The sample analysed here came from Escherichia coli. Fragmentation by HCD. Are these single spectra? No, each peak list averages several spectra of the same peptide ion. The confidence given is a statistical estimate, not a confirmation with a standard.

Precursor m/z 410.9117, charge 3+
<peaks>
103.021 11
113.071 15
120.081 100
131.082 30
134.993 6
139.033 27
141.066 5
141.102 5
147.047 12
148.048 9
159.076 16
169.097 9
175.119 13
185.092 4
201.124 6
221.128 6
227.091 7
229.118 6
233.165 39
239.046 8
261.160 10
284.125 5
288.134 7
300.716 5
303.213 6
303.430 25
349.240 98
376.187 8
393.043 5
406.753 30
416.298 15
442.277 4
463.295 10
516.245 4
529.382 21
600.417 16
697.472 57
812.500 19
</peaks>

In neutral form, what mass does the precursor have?
Using (m/z − 1.00728) × 3, the mass is 1229.713 Da.

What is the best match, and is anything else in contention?
1) GTFLDPALIKR	0.99

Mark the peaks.
y1 (175.119), y2 (303.213), y3 (416.298), y4 (529.382), y5 (600.417), y5++ (300.716), y6 (697.472), y6++ (349.240), y7 (812.500), y7++ (406.753), y8++ (463.295), b2 (159.076), b2-H2O (141.066), b3-H2O (288.134), b5-H2O (516.245), a2 (131.082), internal PA-CO (141.102), internal PA (169.097), internal LD-CO (201.124), internal LD (229.118), internal FL-CO (233.165), internal FL (261.160), internal DPA (284.125), internal FLD (376.187), immonium F (120.081)

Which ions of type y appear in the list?
y1, y2, y3, y4, y5, y6, y7 and y8.